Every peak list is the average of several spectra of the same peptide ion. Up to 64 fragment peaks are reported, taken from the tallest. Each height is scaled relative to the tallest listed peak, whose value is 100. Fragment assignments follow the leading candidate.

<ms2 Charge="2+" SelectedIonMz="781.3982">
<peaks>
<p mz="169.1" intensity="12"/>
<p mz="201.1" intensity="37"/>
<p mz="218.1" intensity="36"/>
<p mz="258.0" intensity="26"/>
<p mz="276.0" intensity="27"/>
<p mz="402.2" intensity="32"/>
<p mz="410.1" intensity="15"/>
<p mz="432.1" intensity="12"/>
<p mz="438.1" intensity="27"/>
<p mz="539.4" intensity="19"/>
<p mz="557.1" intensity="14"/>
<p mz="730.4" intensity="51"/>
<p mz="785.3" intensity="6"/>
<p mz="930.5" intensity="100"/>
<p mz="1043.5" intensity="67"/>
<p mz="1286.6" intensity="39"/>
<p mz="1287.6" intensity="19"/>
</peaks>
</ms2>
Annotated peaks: y(2) (218.1), y(4) (402.2), y(7) (730.4), y(9) (930.5), y(10) (1043.5), y(13) (1286.6), b(2) (276.0), y(2)-17 (201.1), b(2)-18 (258.0), y(13) 13C (1287.6)
Candidate peptides:
- QM[Oxidation]N[Deamidated]GALTVEQALAAK | highly likely, 90%
Share of listed intensity explained: 81% | Backbone bonds with an ion: 6 of 14 | Stretches of unproven order: Q1-M2, N3-A5, T7-V8, E9-A11, L12-A13, A14-K15

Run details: The sample was obtained from Zea mays. Fragmentation mode: HCD. Low-resolution MS/MS; allow 0.5 m/z on fragment masses.